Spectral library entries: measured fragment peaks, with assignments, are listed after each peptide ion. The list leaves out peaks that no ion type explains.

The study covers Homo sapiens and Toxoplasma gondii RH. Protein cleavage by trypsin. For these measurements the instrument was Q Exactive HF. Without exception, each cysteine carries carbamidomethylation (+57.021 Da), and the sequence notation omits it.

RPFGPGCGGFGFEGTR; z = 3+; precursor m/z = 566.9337
120.081 129 imm F
175.119 96 y1
333.187 114 y3
458.255 125 b4
462.231 200 y4
609.299 195 y5
612.331 190 b6
666.322 999 y6
744.360 200 a7
772.359 140 b7
813.391 321 y7
829.378 100 b8
858.412 341 a9
870.408 217 y8
886.402 793 b9
927.434 349 y9
Confidence: secure, 99%